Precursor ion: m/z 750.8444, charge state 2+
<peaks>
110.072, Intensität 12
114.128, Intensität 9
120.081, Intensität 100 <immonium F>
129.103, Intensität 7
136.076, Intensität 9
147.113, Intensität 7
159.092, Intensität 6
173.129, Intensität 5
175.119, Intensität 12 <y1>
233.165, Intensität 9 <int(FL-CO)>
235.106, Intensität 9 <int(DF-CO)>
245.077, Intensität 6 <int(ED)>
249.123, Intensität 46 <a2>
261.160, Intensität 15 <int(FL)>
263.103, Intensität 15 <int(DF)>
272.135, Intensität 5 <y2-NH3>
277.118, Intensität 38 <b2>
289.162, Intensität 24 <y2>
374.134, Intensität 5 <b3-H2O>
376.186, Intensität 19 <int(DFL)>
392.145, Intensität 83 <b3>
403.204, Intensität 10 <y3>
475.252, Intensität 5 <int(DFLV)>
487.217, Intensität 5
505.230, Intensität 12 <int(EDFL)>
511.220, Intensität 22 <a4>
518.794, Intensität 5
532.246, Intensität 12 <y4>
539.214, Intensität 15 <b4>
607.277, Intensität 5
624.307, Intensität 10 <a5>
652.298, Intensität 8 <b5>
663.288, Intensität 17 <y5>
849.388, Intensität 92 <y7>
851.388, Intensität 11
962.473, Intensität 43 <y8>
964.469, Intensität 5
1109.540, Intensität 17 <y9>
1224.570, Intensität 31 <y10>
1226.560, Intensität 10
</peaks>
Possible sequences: {"FEDFLVSMENNR": "99%"}
Theoretical neutral mass: 1499.6715 Da; Explained intensity: 88%; Backbone bonds with an ion: 9 of 11; Source protein: Spectrin beta chain, erythrocytic (Sptb, P15508); Position in protein: 1202-1213; Taxon: Mus musculus; Neutral mass: 1499.674 Da

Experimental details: Organism of origin: Mus musculus. Experimental condition: material: brain. Digest: trypsin. The spectra were recorded on Q Exactive.